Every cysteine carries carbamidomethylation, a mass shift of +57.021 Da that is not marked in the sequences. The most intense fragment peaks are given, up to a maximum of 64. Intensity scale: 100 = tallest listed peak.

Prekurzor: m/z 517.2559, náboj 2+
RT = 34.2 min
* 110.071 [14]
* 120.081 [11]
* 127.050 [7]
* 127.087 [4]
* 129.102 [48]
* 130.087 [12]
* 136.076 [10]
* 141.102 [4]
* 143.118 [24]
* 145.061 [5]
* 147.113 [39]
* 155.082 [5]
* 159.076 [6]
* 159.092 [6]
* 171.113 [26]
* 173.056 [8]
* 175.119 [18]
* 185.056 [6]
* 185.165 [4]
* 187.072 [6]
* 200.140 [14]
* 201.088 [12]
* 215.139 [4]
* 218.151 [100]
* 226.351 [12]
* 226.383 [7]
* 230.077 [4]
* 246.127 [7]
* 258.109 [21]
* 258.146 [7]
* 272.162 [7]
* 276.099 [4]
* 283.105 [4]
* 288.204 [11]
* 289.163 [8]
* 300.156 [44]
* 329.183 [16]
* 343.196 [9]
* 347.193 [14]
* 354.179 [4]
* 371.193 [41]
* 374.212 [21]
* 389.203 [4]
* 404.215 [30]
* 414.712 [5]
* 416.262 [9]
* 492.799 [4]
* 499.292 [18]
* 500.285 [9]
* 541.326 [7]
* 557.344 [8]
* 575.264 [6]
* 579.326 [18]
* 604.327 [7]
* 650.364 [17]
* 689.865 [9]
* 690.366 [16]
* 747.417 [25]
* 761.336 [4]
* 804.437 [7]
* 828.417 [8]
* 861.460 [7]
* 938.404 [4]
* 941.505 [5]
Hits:
1) N(deam)GGGPAYQLR [confident, 98%]
Modifications: deamidation on N1; Chemical formula: C44H68N14O15; Monoisotopic mass: 1032.4989 Da; Mass error: -1.6 ppm; Explained intensity: 19%; Bonds covered: 8 of 9; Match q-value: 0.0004; From protein: Pleckstrin homology domain-containing family A member 6 (PLEKHA6, Q9Y2H5); Position in protein: 398-407; Organism: Homo sapiens; Precursor neutral mass: 1032.497 Da
Fragment ions:
- 175.119: y1
- 288.204: y2
- 416.262: y3
- 579.326: y4
- 650.364: y5
- 747.417: y6
- 374.212: y6++
- 804.437: y7
- 861.460: y8
- 173.056: b2
- 230.077: b3
- 145.061: a2
- 136.076: imm. Y

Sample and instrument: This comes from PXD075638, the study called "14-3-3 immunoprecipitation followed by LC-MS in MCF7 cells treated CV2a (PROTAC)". The sample was sourced from Homo sapiens. Sample details: strain: MCF7; material: cells; extract: pan-14-3-3 immunoprecipitation. Proteins were proteolysed with trypsin. Recorded with HCD fragmentation (instrument: Orbitrap Exploris 480).